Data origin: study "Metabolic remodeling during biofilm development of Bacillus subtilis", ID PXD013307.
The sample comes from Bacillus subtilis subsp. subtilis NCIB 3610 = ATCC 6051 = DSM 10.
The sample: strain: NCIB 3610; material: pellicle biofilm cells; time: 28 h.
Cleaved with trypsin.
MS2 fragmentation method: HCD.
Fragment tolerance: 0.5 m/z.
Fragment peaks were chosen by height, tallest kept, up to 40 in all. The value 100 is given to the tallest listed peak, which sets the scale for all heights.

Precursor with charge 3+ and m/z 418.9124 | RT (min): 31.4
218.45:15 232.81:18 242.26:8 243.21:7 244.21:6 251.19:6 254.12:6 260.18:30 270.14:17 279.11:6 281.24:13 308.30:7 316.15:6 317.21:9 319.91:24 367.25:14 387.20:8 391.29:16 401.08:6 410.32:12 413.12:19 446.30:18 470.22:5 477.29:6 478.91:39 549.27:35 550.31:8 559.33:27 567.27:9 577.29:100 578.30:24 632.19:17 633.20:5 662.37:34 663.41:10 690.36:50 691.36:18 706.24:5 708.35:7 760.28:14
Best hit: QAVPVKWEVAK
Estimated confidence: firm
Elemental formula: C59H95N15O15; Theoretical neutral mass: 1253.7132 Da; Precursor mass error: +1.7 ppm; Explained intensity: 24%; Cleavages seen: 5 of 10; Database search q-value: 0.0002; Measured neutral mass: 1253.715 Da; Order not fixed by the main ion series: Q1-V3, P4-V5, V9-K11
What each peak is: 317.21 y3; 446.30 y4; 632.19 y5; 760.28 y6; 478.91 y8^2; 319.91 y8^3; 477.29 b5-H2O; 281.24 b3-H2O or y7-H2O^3; 413.12 parent-H2O^3; 633.20 y5 M+1